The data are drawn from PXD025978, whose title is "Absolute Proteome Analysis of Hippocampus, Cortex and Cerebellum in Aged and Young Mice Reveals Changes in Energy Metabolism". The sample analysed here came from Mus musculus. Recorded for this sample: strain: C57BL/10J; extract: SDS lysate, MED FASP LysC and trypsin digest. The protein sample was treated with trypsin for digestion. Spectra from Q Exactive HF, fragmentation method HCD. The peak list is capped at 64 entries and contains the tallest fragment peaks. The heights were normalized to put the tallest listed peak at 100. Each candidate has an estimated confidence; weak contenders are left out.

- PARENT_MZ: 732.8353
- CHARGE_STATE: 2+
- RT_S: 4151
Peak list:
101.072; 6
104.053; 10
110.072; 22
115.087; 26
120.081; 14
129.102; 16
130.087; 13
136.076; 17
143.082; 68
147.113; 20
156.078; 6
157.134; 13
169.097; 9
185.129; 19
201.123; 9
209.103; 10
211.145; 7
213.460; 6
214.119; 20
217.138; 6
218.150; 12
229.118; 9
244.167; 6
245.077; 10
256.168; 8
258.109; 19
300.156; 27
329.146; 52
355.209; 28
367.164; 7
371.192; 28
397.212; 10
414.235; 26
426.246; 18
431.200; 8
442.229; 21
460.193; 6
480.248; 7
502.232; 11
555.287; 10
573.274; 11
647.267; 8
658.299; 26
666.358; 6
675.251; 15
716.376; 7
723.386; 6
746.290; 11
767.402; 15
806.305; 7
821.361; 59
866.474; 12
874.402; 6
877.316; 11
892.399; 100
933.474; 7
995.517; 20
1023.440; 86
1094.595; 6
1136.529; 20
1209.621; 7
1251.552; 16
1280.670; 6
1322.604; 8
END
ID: AAADLMAYCEAHAK
Estimated confidence: 99%
Chemical formula: C62H97N17O20S2; Calculated monoisotopic mass: 1463.6537 Da; Explained intensity: 72%; Cleavages seen: 12 of 13; Taxon: Mus musculus; Measured neutral mass: 1463.656 Da; Stretches of unproven order: none
Matched peaks: y1 147.113 | y2 218.150 | y3 355.209 | y4 426.246 | y5 555.287 | y6 658.299 | y7 821.361 | y8 892.399 | y9 1023.440 | y10 1136.529 | y11 1251.552 | b2 143.082 | b3 214.119 | b4 329.146 | b5 442.229 | b6 573.274 | y1-H2O 129.102 | y1-NH3 130.087 | y2-NH3 201.123 | a2 115.087 | a5 414.235 | internal AH 209.103 | internal DL 229.118 | internal AAD 258.109 | internal ADL 300.156 | internal AADL 371.192 | internal ADLM 431.200 | immonium M 104.053 | immonium H 110.072 | immonium Y 136.076